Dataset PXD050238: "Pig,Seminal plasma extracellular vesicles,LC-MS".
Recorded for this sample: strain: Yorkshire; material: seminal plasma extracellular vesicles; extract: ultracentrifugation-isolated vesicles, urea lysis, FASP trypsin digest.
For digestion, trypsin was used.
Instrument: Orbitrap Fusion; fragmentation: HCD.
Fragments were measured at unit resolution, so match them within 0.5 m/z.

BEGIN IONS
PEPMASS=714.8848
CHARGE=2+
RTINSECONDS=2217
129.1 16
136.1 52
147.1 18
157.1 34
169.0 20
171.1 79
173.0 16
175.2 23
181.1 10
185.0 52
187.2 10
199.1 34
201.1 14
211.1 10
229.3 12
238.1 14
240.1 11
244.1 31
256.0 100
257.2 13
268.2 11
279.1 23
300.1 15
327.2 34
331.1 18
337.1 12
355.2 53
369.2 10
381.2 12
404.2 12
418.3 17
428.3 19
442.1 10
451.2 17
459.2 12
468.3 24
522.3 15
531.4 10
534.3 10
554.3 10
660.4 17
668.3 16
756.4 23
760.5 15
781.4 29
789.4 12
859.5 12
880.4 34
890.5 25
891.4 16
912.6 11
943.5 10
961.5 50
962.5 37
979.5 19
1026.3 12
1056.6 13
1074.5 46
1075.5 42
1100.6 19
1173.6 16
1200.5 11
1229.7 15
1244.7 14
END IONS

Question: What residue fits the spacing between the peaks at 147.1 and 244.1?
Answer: The gap equals 97.0 and corresponds to proline (P), which has a residue mass of 97.1.

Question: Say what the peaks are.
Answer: 129.1 [y1-H2O], 147.1 [y1], 157.1 [a2], 185.0 [b2], 238.1 [b3-H2O], 244.1 [y2], 256.0 [b3], 327.2 [a4], 331.1 [y3], 337.1 [b4-H2O], 355.2 [b4], 418.3 [y4], 468.3 [b5], 531.4 [y5], 660.4 [y6], 789.4 [y7], 880.4 [b9-H2O], 890.5 [y8], 891.4 [y8 isotope], 943.5 [y9-H2O], 961.5 [y9], 962.5 [y9 isotope], 1074.5 [y10], 1173.6 [y11], 1244.7 [y12]

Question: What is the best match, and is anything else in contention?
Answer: SPAVLATEELSSPK
Confidence: confident

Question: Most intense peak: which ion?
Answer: That's b3 at m/z 256.0, in other words the first 3 residues (SPA), charge 1+.